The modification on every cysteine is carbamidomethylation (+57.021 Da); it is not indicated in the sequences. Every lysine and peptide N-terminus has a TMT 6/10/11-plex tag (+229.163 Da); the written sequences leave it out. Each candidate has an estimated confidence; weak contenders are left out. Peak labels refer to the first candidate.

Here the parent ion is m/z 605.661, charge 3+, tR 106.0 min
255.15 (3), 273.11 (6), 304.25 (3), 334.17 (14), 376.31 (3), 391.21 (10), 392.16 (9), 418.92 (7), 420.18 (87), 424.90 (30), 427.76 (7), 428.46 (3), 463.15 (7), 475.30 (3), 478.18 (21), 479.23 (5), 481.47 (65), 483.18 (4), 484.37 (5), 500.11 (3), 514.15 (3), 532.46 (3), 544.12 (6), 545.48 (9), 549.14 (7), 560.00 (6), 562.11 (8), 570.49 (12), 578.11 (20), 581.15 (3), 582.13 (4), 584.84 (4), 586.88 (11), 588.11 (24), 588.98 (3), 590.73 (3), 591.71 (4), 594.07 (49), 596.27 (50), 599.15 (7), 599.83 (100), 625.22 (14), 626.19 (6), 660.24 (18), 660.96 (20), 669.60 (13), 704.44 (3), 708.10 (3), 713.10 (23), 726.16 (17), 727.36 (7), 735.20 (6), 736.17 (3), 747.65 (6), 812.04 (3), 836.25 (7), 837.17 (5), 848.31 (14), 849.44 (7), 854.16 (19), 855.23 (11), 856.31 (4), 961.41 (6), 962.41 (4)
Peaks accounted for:
mz,ion
391.21,y3
478.18,y4
625.22,y5
726.16,y6
854.16,y7
427.76,y7++
484.37,y8++
735.20,b4
848.31,b5
424.90,b5++
961.41,b6
481.47,b6++
545.48,b7++
596.27,b8++
669.60,b9++
713.10,b10++
586.88,b8-H2O++
660.24,b9-H2O++
599.83,p-H2O+++
479.23,y4 13C
626.19,y5 13C
727.36,y6 13C
736.17,b4 13C
849.44,b5 13C
855.23,y7 13C
962.41,b6 13C
Best hit: FMINLLQTFSSER
P(correct): 0.99
PTMs: only the fixed ones; Monoisotopic mass: 1813.9599 Da; Matched intensity: 57%; Backbone bonds with an ion: 7 of 12; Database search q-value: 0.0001; Protein's organism: Mus musculus; Precursor neutral mass: 1813.961 Da; Residues whose order the peaks leave open: F1-N4, S11-R13

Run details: In terms of species, the sample is from Mus musculus. Protease for the digest: trypsin. Ions fragmented via CID. MS2 resolution: low (0.5 m/z tolerance).